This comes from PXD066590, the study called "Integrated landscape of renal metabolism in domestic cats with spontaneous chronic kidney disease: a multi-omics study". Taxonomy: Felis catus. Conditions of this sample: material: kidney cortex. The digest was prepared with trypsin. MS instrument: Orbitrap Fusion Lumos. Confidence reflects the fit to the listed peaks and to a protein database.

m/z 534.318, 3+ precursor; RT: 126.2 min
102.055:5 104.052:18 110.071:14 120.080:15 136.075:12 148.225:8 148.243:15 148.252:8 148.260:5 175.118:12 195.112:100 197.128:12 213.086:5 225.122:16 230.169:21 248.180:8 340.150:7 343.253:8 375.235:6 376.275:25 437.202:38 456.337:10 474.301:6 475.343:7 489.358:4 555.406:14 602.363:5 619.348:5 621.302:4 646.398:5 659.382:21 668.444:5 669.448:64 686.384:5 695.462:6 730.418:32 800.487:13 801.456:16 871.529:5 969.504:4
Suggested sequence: [TMT6plex]-ILVNMAAGQVSIR (99%)
Elemental formula: C67[13C]4H126N19[15N]O19S | Monoisotopic mass: 1599.9333 Da | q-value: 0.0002 | Neutral mass: 1599.932 Da | Order taken from the database: S11-I12
Matched peaks: 104.052 [M immonium], 175.118 [y1], 230.169 [whole tag], 343.253 [b1], 375.235 [y3], 456.337 [b2], 474.301 [y4], 555.406 [b3], 602.363 [y5], 659.382 [y6], 669.448 [b4], 730.418 [y7], 800.487 [b5], 801.456 [y8], 871.529 [b6]